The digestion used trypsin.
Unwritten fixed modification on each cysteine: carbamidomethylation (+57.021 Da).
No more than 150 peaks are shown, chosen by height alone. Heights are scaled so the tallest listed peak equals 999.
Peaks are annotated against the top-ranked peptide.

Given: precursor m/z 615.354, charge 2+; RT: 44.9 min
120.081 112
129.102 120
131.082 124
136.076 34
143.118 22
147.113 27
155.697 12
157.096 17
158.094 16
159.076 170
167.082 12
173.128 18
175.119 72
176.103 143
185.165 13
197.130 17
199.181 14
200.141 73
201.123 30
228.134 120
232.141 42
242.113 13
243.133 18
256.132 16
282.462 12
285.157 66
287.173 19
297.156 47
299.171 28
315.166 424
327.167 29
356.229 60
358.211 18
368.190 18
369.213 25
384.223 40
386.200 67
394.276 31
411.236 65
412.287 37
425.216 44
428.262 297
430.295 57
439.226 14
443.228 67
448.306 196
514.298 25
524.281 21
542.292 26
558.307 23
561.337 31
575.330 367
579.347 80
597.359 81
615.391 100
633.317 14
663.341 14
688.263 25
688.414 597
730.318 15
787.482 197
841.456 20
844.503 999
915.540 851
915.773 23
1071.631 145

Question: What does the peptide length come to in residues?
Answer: A total of 12 residues.

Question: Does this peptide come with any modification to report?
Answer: Yes. Modification list: formylation on K3.

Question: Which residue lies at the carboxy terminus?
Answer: Arginine (R).

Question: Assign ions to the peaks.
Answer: y8 (844.503), y9 (915.540), y6 (688.414), b3 (315.166), y5 (575.330), y4 (428.262), y7 (787.482), b2 (159.076), y10 (1071.631), a2 (131.082), GV-CO internal (129.102), AK[Formyl] internal (228.134), imm F (120.081), AK[Formyl]-CO internal (200.141), y1 (175.119), b4 (386.200), b5 (443.228), K[Formyl]AG internal (285.157), y4-NH3 (411.236), b3-H2O (297.156), b5-H2O (425.216), y2 (232.141), K[Formyl]AGV internal (384.223), AK[Formyl]A internal (299.171), b6 (542.292), a6 (514.298), y5-NH3 (558.307), b6-H2O (524.281), a3 (287.173), a4 (358.211), b4-H2O (368.190), PV internal (197.130), GV internal (157.096), y1-NH3 (158.094)

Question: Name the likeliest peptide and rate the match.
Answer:
#1 SAK[Formyl]AGVIFPVGR: 0.90

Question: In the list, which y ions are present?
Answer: y1, y2, y4, y5, y6, y7, y8, y9 and y10.

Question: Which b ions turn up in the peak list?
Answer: b2, b3, b4, b5 and b6.